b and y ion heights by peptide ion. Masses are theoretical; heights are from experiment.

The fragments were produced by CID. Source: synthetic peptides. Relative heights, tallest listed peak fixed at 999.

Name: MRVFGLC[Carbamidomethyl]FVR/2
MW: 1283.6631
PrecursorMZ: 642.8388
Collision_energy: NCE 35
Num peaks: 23
274.1874 45 y2
288.1489 275 b2
296.1572 3 b5++
376.1996 22 y6++
387.2173 87 b3
421.2558 78 y3
432.7146 58 b7++
449.7338 27 y7++
499.2680 40 y8++
506.2488 101 b8++
534.2857 90 b4
555.7830 94 b9++
577.3186 119 y9++
581.2864 255 y4
591.3072 115 b5
694.3705 149 y5
704.3912 186 b6
751.3920 553 y6
864.4219 261 b7
898.4604 788 y7
997.5288 999 y8
1011.4903 302 b8
1110.5587 594 b9

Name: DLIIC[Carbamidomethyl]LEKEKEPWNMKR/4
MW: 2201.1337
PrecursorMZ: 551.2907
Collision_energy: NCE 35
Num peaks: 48
175.1190 55 y1
183.4373 94 y4+++
217.6308 12 y3++
229.1183 393 b2
277.8147 10 y6+++
303.2139 25 y2
320.8289 4 y7+++
342.2024 155 b3
363.5272 25 y8+++
367.6920 11 y5++
406.5414 36 y9+++
416.2184 412 y6++
434.2544 50 y3
449.2397 134 y10+++
455.2864 34 b4
480.7396 86 y7++
490.2621 65 b12+++
492.2539 55 y11+++
493.2730 50 b8++
544.7871 66 y8++
552.2885 2 b13+++
557.7943 23 b9++
583.2921 999 y13+++
590.3028 79 b14+++
609.3084 95 y9++
615.3171 131 b5
633.9830 39 b15+++
673.3559 222 y10++
686.3630 93 b11++
696.3762 83 y16+++
728.4011 43 b6
734.3766 28 y5
734.8895 72 b12++
737.8772 83 y11++
794.4193 175 y12++
827.9291 18 b13++
831.4294 123 y6
857.4437 24 b7
874.4346 301 y13++
930.9766 10 y14++
950.4708 3 b15++
960.4720 17 y7
985.5387 7 b8
987.5186 7 y15++
1014.5182 30 b16++
1114.5813 16 b9
1242.6763 1 b10
1345.7045 1 y10

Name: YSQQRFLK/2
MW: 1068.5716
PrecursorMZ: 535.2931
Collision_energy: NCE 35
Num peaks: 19
251.1026 57 b2
260.1969 88 y2
282.1868 2 y4++
332.1641 18 b5++
346.2161 13 y5++
379.1612 33 b3
405.6983 41 b6++
407.2653 89 y3
410.2454 270 y6++
453.7614 574 y7++
462.2403 77 b7++
507.2198 70 b4
563.3664 165 y4
663.3209 146 b5
691.4250 229 y5
810.3893 259 b6
819.4835 207 y6
906.5156 114 y7
923.4734 999 b7

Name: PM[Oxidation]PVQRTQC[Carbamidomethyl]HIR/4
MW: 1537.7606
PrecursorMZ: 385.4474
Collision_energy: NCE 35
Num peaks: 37
142.4255 1 y3+++
144.6051 1 y2++
175.1190 24 y1
213.1346 11 y3++
238.4552 1 y5+++
245.0954 88 b2
272.1378 3 y6+++
288.2030 55 y2
293.1499 6 y4++
324.1715 10 y7+++
342.1482 9 b3
357.1792 7 y5++
363.1918 38 b6++
399.8805 16 y9+++
407.7031 6 y6++
413.7156 4 b7++
417.8622 32 b10+++
425.2619 36 y3
432.2314 999 y10+++
441.2166 11 b4
455.5569 8 b11+++
477.7449 28 b8++
481.2432 73 y11+++
485.7536 34 y7++
549.7829 235 y8++
557.7603 7 b9++
569.2752 7 b5
585.2926 12 y4
599.3171 118 y9++
626.2897 13 b10++
647.8435 16 y10++
682.8317 1 b11++
713.3511 1 y5
725.3763 1 b6
814.3988 1 y6
826.4240 1 b7
954.4825 1 b8

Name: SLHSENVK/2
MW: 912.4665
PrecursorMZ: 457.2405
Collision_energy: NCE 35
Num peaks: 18
147.1128 36 y1
201.1234 64 b2
213.1108 37 b4++
245.1370 17 y4++
246.1812 17 y2
334.6536 198 b6++
338.1823 107 b3
357.1825 999 y6++
360.2242 40 y3
384.1878 51 b7++
425.2143 312 b4
489.2667 35 y4
554.2569 46 b5
576.2988 249 y5
668.2998 38 b6
713.3577 149 y6
767.3682 83 b7
826.4418 6 y7

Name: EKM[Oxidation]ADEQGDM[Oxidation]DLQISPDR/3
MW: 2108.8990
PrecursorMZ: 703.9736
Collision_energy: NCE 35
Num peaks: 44
258.1448 15 b2
290.1459 16 y2
294.1610 10 y5++
296.1258 5 b5++
358.1903 30 y6++
360.6471 6 b6++
387.1987 302 y3
405.1802 7 b3
414.7323 46 y7++
453.1871 3 b8++
474.2307 999 y4
476.2173 62 b4
510.7006 21 b9++
545.7635 31 y9++
584.2183 44 b10++
587.3148 646 y5
591.2443 104 b5
603.2770 17 y10++
631.7877 91 y11++
641.7318 62 b11++
695.8170 141 y12++
698.2738 43 b12++
715.3734 413 y6
720.2869 26 b6
760.3383 33 y13++
762.3030 394 b13++
817.8517 26 y14++
818.8451 422 b14++
828.4574 69 y7
848.3455 78 b7
853.3703 105 y15++
862.3611 187 b15++
905.3669 10 b8
910.8875 1 b16++
926.8880 24 y16++
943.4843 54 y8
968.4009 22 b17++
1020.3939 36 b9
1090.5198 18 y9
1167.4293 2 b10
1205.5466 10 y10
1262.5681 9 y11
1282.4562 13 b11
1395.5403 17 b12

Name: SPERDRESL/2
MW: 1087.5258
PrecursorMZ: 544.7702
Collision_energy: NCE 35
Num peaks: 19
185.0921 35 b2
219.1339 30 y2
252.6425 4 y4++
293.1350 6 b5++
310.1559 9 y5++
314.1347 24 b3
371.1855 206 b6++
388.2065 428 y6++
435.7068 312 b7++
452.7278 185 y7++
470.2358 443 b4
479.2229 298 b8++
501.2542 82 y8++
504.2776 999 y4
585.2627 771 b5
619.3046 405 y5
741.3638 20 b6
775.4057 27 y6
957.4385 6 b8

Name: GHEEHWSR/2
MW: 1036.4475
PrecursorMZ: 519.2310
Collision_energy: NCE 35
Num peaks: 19
175.1190 25 y1
195.0876 113 b2
227.0901 10 b4++
262.1510 35 y2
293.1483 3 y4++
324.1302 63 b3
357.6695 7 y5++
422.1908 8 y6++
432.1752 9 b7++
448.2303 84 y3
453.1729 52 b4
490.7203 999 y7++
585.2892 108 y4
590.2318 45 b5
714.3318 147 y5
776.3110 38 b6
843.3744 282 y6
863.3431 20 b7
980.4333 1 y7

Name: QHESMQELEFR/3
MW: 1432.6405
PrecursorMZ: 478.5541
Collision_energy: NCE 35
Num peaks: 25
175.1190 59 y1
226.1186 11 y3++
266.1248 6 b2
282.6606 204 y4++
307.1236 73 b5++
322.1874 335 y2
347.1819 121 y5++
371.1529 721 b6++
395.1674 18 b3
411.2112 307 y6++
435.6742 876 b7++
451.2299 999 y3
482.1994 29 b4
492.2162 602 b8++
520.2475 11 y8++
556.7375 332 b9++
564.3140 686 y4
584.7688 17 y9++
613.2399 231 b5
630.2717 122 b10++
653.2982 12 y10++
693.3566 711 y5
741.2985 120 b6
821.4152 50 y6
870.3411 162 b7

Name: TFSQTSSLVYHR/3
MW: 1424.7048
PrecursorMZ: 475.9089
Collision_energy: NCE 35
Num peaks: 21
175.1190 21 y1
238.1242 10 y3++
249.1234 145 b2
312.1779 12 y2
336.1554 16 b3
344.2005 19 y5++
387.7165 9 y6++
431.2325 12 y7++
475.2412 7 y3
545.7856 33 y9++
574.3096 45 y4
589.3016 999 y10++
652.2937 4 b6
662.8359 41 y11++
687.3937 9 y5
739.3257 2 b7
774.4257 1 y6
852.4098 10 b8
861.4577 1 y7
951.4782 1 b9
962.5054 3 y8

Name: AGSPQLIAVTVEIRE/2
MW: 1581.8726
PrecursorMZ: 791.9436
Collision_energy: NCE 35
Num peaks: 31
304.1616 105 y2
313.1506 8 b4
417.2456 145 y3
423.2400 17 y7++
441.2092 26 b5
515.3006 1 y9++
546.2882 331 y4
554.2933 125 b6
635.8719 13 y11++
645.3566 272 y5
667.3774 317 b7
684.3983 864 y12++
718.4170 302 b14++
727.9143 74 y13++
738.4145 172 b8
746.4043 687 y6
756.4250 18 y14++
837.4828 288 b9
845.4727 411 y7
916.5098 999 y8
938.5306 101 b10
1029.5939 366 y9
1037.5990 67 b11
1142.6780 141 y10
1166.6416 78 b12
1270.7366 27 y11
1279.7256 82 b13
1367.7893 12 y12
1435.8268 3 b14
1454.8213 1 y13
1511.8428 1 y14

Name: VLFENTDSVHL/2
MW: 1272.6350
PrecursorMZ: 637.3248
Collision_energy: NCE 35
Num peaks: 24
213.1598 169 b2
269.1608 101 y2
336.1716 1 y6++
360.2282 81 b3
368.2292 26 y3
393.1931 10 y7++
455.2613 123 y4
457.7143 6 y8++
489.2708 103 b4
531.2485 999 y9++
570.2882 162 y5
571.7775 204 b10++
587.7906 158 y10++
603.3137 67 b5
671.3359 159 y6
704.3614 54 b6
785.3788 396 y7
819.3883 87 b7
906.4203 12 b8
914.4214 304 y8
1005.4888 46 b9
1061.4899 867 y9
1142.5476 4 b10
1174.5739 14 y10